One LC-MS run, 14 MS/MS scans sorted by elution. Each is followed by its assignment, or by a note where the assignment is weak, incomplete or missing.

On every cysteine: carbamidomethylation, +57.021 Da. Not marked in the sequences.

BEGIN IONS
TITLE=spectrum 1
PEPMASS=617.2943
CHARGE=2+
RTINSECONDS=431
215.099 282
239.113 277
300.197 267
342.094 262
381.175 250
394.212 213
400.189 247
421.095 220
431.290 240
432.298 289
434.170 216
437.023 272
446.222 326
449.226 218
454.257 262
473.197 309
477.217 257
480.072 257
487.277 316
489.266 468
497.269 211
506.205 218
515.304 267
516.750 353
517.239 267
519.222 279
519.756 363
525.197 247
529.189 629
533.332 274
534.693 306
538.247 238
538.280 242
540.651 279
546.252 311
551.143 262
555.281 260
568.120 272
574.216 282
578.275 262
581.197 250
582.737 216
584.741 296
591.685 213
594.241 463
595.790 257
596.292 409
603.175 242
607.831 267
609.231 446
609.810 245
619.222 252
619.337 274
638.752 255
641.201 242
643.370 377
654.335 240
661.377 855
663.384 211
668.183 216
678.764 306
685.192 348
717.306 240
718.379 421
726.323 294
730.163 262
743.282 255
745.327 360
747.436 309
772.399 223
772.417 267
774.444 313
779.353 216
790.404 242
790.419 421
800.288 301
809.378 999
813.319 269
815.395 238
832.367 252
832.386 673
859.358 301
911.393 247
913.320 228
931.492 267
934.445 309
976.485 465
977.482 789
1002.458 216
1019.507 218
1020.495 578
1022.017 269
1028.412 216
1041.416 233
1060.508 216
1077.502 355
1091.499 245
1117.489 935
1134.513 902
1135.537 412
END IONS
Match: VDDNEETIK(carb)K
ID confidence: 0.35
Close rivals: VDDNEETIKK(carb) (0.05)
Annotation for the first candidate: 215.099 b2+; 300.197 y2-H2O+; 431.290 y3+; 515.304 y4-NH3+; 643.370 y5-H2O+; 661.377 y5+; 772.417 y6-H2O+; 790.419 y6+; 1002.458 y8-NH3+; 1117.489 y9-NH3+; 1134.513 y9+

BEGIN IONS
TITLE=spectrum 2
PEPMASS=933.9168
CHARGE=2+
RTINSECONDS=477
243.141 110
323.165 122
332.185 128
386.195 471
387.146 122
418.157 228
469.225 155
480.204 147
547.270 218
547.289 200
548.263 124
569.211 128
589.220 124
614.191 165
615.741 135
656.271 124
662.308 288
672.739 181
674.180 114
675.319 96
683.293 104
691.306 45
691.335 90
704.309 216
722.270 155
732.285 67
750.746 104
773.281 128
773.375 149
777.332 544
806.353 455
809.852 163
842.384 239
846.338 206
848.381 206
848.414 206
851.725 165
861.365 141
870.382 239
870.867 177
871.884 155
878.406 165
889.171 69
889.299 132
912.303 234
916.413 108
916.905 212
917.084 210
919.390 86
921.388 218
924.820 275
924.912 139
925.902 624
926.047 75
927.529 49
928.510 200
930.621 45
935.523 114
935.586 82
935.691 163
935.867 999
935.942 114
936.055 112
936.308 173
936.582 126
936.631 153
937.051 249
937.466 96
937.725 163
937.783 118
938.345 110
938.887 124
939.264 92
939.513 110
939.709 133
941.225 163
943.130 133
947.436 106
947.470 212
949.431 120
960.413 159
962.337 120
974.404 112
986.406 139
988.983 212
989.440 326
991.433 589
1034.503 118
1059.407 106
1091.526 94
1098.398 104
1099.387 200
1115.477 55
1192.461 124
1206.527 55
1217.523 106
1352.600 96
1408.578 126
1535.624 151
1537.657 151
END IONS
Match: KQEEFDVANN(deam)GSSQANK
ID confidence: 0.80
Annotation: 243.141 y2-H2O+; 332.185 y3+; 386.195 b3+; 547.289 y5+; 662.308 b5+; 691.335 y7+; 704.309 b13++; 777.332 b6+; 806.353 y8+; 861.365 y16-NH3++; 924.912 p-H2O++; 947.436 b8+; 974.404 y10-NH3+; 991.433 y10+; 1352.600 y13+; 1535.624 b14+

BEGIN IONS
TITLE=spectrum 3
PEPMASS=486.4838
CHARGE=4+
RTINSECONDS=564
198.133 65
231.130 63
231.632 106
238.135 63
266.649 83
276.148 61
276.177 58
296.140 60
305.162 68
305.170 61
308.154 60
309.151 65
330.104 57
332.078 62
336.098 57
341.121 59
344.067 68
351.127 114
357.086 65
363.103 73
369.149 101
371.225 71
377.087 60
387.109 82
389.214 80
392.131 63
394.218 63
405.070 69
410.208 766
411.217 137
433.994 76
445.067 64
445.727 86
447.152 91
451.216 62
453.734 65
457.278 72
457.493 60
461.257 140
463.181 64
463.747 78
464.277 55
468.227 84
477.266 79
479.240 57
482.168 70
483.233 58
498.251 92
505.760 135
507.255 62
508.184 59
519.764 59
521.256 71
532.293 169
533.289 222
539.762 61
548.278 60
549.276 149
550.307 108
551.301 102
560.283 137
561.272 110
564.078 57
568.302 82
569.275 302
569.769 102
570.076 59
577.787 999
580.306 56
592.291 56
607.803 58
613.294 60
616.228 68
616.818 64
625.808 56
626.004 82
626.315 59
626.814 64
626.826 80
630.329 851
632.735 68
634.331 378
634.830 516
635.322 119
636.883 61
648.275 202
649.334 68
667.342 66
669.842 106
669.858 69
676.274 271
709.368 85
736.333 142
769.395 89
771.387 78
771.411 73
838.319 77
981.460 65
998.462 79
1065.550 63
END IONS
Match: RPSS(ph)PALGSSHRPNPFR
ID confidence: 0.60
Close rivals: RPS(ph)SPALGSSHRPNPFR (0.35)
Annotation for the first candidate: 305.162 y2-NH3+; 309.151 internal PNP; 369.149 internal GSSH; 410.208 b4-H3PO4+; 453.734 y7-NH3++; 468.227 internal SSHR; 505.760 y8++; 507.255 b5-H3PO4+; 508.184 b4+; 549.276 y9++; 569.275 y10-NH3++; 577.787 y10++; 613.294 y5-NH3+; 625.808 y11-NH3++; 626.315 y11-NH3++ isotope; 626.814 y11-NH3++ 2nd isotope; 630.329 y5+; 634.331 y11++; 634.830 y11++ isotope; 648.275 a6+; 669.858 y12++; 676.274 b6+; 709.368 y13-H2O++; 769.395 y6-NH3+

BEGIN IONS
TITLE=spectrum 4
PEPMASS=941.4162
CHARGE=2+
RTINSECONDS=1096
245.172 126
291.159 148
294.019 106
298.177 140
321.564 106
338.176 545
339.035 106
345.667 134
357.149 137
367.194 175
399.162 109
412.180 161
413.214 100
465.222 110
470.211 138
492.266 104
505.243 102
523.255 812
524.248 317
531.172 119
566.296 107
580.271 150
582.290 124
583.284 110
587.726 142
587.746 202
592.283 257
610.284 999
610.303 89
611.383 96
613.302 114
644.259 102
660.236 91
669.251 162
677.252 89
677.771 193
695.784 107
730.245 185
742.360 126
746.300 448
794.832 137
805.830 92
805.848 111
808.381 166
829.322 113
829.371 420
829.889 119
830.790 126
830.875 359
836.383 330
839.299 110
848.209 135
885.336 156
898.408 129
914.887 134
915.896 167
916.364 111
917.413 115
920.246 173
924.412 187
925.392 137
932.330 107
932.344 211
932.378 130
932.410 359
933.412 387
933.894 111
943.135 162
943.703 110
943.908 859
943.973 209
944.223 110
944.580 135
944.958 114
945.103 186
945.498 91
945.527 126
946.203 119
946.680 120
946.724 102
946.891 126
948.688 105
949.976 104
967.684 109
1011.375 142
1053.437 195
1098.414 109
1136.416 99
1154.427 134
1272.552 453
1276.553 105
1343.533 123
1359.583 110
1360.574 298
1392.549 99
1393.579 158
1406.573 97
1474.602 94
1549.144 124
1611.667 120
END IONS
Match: SHLGQSPEGCSSYTFPK
ID confidence: 0.98
Precursor error: -9.8 ppm
Annotation: 338.176 b3+; 505.243 b5-H2O+; 523.255 b5+; 592.283 b6-H2O+; 610.303 b6+; 695.784 b13++; 742.360 y6+; 746.300 b14++; 829.371 y15++; 836.383 b8+; 932.410 p-H2O++; 1053.437 b10+; 1272.552 y11+; 1359.583 y12+; 1474.602 b14-NH3+

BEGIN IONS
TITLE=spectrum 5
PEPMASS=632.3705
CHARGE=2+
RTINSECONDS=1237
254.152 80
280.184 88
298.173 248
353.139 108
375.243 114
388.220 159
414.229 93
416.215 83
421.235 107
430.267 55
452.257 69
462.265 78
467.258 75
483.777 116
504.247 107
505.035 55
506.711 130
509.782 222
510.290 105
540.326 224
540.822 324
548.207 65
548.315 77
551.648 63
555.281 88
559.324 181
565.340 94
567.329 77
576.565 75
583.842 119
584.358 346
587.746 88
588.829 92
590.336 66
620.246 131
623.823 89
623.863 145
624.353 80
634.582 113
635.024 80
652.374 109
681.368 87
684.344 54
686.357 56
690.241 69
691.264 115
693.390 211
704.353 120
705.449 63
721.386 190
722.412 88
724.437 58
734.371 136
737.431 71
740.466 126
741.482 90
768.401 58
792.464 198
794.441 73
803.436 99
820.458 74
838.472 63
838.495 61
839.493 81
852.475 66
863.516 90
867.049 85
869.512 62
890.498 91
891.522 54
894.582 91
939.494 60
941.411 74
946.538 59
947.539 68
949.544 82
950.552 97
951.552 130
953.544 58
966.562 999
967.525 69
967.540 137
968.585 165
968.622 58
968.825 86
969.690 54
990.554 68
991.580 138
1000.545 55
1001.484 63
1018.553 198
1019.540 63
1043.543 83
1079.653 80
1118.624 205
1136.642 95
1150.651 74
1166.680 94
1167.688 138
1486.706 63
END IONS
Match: PSLPERPLQVK
ID confidence: 0.99
Precursor error: -6.5 ppm
Annotation: 298.173 b3+; 509.782 b9++; 540.326 y9++; 583.842 y10++; 740.466 y6+; 869.512 y7+; 890.498 b8+; 949.544 y8-NH3+; 950.552 y8-NH3+ isotope; 966.562 y8+; 1000.545 b9-H2O+; 1018.553 b9+; 1079.653 y9+; 1166.680 y10+

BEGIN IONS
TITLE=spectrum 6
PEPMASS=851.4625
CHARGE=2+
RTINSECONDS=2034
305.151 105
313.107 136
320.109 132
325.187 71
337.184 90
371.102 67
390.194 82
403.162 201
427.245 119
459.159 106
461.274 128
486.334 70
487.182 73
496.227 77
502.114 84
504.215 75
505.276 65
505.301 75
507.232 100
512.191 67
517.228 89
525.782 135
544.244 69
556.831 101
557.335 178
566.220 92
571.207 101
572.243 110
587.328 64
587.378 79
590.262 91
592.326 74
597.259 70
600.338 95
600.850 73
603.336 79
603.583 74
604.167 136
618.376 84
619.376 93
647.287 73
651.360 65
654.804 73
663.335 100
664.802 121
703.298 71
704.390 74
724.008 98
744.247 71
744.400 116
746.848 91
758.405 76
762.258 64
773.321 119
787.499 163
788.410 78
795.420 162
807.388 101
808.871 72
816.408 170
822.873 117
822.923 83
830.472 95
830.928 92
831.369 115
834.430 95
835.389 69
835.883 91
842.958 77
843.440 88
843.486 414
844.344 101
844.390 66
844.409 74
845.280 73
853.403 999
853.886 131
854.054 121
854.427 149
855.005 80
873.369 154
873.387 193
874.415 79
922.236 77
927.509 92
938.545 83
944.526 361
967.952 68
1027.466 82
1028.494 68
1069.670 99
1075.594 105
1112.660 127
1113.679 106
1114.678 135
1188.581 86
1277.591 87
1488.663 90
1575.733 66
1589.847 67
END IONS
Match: ITGCASPGK(carb)TVTIVVR
ID confidence: 0.40
Annotation: 486.334 y4+; 556.831 y10++; 572.243 b6-H2O+; 587.378 y5+; 590.262 b6+; 744.400 y14++; 787.499 y7+; 842.958 p-NH3++; 1112.660 y10+

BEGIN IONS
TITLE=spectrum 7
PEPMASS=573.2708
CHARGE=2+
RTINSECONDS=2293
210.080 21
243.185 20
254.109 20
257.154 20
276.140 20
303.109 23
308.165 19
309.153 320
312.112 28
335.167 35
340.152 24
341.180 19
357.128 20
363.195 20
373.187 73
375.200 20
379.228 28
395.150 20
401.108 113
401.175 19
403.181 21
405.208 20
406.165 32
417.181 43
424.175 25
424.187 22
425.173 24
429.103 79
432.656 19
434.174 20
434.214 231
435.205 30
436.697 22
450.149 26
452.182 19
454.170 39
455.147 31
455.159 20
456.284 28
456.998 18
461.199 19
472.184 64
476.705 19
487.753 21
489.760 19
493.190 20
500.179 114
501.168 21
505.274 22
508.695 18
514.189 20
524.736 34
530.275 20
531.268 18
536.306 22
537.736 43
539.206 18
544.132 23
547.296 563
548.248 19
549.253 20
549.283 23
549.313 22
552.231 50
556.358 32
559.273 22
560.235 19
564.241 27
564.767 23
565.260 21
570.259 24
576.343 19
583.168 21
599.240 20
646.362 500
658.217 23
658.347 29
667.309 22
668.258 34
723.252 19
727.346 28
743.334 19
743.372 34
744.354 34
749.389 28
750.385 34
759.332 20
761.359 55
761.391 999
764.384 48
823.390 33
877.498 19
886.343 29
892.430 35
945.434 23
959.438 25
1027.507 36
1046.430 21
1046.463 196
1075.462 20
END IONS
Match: VD(-h2o)GMDVLCVR
ID confidence: 0.85
Precursor error: -8.6 ppm
Annotation: 254.109 b3+; 257.154 y2-NH3+; 373.187 internal VLC; 401.108 internal D(-h2o)GMD; 417.181 y3-NH3+; 434.214 y3+; 472.184 a5+; 500.179 b5+; 530.275 y4-NH3+; 547.296 y4+; 599.240 b6+; 646.362 y5+; 743.372 y6-H2O+; 744.354 y6-NH3+; 761.391 y6+; 892.430 y7+; 1046.463 y9+

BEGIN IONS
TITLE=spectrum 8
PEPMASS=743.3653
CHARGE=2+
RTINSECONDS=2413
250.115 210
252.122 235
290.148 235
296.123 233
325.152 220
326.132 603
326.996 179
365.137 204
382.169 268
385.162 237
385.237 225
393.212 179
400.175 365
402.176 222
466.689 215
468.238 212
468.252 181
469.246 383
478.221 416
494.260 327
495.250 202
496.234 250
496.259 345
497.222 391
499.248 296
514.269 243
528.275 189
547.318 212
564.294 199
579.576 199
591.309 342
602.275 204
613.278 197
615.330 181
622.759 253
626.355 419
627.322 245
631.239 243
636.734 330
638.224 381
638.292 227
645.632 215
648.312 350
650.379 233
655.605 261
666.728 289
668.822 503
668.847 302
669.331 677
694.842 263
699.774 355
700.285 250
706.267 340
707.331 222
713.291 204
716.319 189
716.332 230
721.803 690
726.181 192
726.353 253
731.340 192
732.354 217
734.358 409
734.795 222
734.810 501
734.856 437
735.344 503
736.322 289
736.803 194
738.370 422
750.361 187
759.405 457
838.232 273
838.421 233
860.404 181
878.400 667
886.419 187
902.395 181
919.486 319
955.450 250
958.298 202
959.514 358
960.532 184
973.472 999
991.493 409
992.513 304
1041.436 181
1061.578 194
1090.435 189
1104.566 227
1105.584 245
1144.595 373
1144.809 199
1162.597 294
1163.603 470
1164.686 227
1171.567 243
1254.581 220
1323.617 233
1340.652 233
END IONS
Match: D(-h2o)NLGIIETSGDIEK
ID confidence: 0.35
Annotation: 382.169 b4+; 478.221 b5-NH3+; 495.250 b5+; 591.309 b6-NH3+; 648.312 y6+; 734.358 p-H2O++; 734.856 p-NH3++; 838.421 b8+; 878.400 y8+; 973.472 y9-H2O+; 1104.566 y10+

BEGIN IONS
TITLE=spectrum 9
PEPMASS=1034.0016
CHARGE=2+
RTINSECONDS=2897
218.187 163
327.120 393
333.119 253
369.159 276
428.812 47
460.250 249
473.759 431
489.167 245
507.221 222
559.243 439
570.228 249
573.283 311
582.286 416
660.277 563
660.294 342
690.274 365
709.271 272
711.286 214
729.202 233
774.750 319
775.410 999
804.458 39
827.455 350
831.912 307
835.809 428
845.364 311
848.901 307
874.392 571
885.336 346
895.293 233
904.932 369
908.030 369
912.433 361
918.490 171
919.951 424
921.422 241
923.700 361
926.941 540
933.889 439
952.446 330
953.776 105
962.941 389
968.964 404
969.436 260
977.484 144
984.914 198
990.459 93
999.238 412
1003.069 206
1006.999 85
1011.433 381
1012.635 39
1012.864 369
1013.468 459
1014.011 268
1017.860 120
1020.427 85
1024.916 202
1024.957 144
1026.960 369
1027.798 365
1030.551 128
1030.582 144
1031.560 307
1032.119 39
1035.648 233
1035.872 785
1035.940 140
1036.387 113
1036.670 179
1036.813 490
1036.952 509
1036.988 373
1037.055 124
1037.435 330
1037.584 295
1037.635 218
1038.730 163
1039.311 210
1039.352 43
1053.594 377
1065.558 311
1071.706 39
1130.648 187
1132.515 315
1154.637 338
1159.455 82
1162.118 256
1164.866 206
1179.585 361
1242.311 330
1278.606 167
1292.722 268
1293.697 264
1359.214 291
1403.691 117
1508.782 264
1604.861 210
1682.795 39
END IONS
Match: no reliable match

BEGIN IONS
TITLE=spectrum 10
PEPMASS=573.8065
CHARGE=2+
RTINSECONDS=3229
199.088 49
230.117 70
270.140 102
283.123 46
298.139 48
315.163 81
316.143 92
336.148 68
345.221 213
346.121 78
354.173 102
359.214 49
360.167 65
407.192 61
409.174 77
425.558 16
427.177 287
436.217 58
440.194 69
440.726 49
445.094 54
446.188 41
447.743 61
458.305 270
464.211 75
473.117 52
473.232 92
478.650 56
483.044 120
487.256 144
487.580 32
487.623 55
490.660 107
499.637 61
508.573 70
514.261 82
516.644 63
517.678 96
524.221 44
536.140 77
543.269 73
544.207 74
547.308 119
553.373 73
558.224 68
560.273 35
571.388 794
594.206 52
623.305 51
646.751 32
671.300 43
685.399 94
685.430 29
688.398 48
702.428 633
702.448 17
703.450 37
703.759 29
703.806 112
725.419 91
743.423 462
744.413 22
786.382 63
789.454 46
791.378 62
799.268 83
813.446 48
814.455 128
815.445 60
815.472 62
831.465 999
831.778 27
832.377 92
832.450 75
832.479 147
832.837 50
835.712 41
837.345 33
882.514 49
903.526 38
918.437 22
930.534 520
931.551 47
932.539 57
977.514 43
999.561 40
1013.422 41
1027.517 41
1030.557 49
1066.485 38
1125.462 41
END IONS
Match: ESVEMLILGR
ID confidence: 0.99
Precursor error: -11.3 ppm
Annotation: 298.139 b3-H2O+; 345.221 y3+; 427.177 b4-H2O+; 458.305 y4+; 487.256 internal EMLI; 571.388 y5+; 671.300 b6-H2O+; 685.399 y6-NH3+; 702.428 y6+; 831.465 y7+; 930.534 y8+; 999.561 y9-H2O+

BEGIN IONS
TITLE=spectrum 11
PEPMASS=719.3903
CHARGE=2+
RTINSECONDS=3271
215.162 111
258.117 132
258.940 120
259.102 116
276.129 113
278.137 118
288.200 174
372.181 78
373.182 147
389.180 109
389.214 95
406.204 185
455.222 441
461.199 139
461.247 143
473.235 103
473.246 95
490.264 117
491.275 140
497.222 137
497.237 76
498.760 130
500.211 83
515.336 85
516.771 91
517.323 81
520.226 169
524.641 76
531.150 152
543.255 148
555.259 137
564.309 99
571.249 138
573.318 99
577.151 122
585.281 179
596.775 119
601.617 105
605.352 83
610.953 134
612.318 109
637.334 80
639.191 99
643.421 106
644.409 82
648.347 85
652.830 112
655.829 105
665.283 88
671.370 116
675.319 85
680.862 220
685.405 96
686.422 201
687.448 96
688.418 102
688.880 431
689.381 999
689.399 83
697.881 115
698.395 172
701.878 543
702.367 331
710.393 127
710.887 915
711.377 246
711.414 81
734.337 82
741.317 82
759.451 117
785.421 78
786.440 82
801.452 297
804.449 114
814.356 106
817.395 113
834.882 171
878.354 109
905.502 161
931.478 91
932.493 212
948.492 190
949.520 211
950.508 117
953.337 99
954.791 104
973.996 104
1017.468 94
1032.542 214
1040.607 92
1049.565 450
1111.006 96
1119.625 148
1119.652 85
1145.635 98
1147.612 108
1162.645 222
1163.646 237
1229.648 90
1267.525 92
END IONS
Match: QFLTFDK(carb)QVLR
ID confidence: 0.90
Precursor error: -8.0 ppm
Annotation: 258.117 b2-H2O+; 259.102 b2-NH3+; 276.129 b2+; 288.200 y2+; 372.181 b3-NH3+; 389.214 b3+; 473.235 b4-NH3+; 490.264 b4+; 515.336 y4+; 516.771 y8-NH3++; 573.318 y9-NH3++; 637.334 b5+; 686.422 y5+; 710.393 p-H2O++; 710.887 p-NH3++; 734.337 b6-H2O+; 801.452 y6+; 931.478 y7-NH3+; 1032.542 y8-NH3+; 1049.565 y8+; 1145.635 y9-NH3+; 1162.645 y9+; 1163.646 y9+ isotope

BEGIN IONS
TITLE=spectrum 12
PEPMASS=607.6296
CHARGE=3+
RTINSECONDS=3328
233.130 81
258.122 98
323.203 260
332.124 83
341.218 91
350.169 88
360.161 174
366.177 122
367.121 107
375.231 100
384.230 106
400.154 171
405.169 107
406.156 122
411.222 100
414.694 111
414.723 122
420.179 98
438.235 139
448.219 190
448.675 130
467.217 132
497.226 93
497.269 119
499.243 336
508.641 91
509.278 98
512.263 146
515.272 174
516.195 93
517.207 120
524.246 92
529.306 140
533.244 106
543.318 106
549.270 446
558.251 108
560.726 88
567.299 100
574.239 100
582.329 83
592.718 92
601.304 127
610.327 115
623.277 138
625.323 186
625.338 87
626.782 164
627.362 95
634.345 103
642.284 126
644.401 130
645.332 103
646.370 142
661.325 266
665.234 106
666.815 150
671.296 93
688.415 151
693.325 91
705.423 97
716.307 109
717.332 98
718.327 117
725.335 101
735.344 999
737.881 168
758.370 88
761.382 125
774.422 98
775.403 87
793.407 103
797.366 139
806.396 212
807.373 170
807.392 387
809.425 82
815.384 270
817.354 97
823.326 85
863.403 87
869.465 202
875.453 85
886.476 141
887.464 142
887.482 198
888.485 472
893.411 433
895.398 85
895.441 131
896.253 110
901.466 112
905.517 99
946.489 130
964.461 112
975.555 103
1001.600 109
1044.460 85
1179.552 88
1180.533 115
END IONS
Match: QIVSSQN(deam)GLSAWTSWR
ID confidence: 0.98
Precursor error: -10.1 ppm
Annotation: 323.203 b3-H2O+; 341.218 b3+; 411.222 b4-NH3+; 448.219 y3+; 497.269 b5-H2O+; 515.272 b5+; 549.270 y4+; 625.338 b6-H2O+; 717.332 y5-H2O+; 718.327 y5-NH3+; 735.344 y5+; 758.370 b7+; 797.366 b8-H2O+; 806.396 y6+; 815.384 b8+; 893.411 y7+

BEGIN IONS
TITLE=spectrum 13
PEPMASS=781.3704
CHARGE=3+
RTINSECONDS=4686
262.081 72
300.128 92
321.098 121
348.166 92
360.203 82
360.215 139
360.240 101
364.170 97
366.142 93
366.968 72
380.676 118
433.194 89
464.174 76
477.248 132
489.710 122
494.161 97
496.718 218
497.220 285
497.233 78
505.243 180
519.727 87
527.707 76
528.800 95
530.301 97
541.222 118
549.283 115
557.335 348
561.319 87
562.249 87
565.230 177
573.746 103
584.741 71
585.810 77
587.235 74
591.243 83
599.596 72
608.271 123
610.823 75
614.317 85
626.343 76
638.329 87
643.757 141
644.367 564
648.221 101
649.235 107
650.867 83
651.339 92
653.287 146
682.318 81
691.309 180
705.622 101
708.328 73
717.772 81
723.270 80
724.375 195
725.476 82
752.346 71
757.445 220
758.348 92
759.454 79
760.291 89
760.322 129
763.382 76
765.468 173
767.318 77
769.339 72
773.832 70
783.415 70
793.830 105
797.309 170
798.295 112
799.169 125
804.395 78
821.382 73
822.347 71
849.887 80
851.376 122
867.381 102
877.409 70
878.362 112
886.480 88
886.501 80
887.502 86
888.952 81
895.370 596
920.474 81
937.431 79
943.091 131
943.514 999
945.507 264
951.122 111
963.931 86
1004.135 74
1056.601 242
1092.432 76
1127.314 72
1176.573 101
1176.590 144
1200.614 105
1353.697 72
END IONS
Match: CGLCTGFVPMYIGEISPTALR
ID confidence: 0.90
Precursor error: -16.0 ppm
Annotation: 505.243 internal PMYI; 528.800 y10++; 557.335 y5+; 644.367 y6+; 649.235 b6+; 691.309 internal PMYIGE; 724.375 y13++; 757.445 y7+; 867.381 a8+; 886.501 y8+; 887.502 y8+ isotope; 895.370 b8+; 943.514 y9+; 1056.601 y10+

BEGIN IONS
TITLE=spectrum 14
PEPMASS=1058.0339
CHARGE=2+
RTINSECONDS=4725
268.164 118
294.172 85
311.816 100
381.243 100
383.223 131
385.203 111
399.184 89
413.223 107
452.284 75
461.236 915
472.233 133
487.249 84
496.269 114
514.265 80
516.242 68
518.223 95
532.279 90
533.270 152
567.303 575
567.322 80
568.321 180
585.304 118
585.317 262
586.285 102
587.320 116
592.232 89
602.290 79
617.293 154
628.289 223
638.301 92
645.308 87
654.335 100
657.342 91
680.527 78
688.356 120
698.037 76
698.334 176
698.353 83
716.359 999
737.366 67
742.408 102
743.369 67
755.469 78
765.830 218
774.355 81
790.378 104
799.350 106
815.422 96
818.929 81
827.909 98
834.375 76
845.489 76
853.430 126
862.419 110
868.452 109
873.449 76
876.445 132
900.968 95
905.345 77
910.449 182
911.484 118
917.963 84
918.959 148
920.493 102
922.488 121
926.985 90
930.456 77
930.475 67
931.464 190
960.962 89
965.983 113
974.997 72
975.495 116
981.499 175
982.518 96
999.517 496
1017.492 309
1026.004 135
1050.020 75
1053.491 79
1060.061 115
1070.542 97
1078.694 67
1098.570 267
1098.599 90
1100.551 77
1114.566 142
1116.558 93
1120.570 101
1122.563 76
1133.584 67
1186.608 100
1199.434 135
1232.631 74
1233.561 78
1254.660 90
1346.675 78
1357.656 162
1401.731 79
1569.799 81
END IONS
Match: VVDASIMPSVVSGNLNAPTIM
ID confidence: 0.99
Precursor error: -10.4 ppm
Annotation: 383.223 internal PSVV; 385.203 b4+; 461.236 y4+; 472.233 b5+; 514.265 y5-H2O+; 532.279 y5+; 567.322 b6-H2O+; 585.317 b6+; 698.353 b7-H2O+; 716.359 b7+; 873.449 y8+; 930.475 y9+; 981.499 b10-H2O+; 999.517 b10+; 1017.492 y10+; 1098.570 y11-H2O+; 1098.599 b11+; 1116.558 y11+

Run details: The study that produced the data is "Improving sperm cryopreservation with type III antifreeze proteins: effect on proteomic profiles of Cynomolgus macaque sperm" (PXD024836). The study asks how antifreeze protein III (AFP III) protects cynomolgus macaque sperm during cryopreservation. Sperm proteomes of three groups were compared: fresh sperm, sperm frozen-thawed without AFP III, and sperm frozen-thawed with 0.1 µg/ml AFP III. Experimental condition: organism: Macaca fascicularis; material: sperm. The sample was digested using trypsin. The peptides were measured on timsTOF Pro.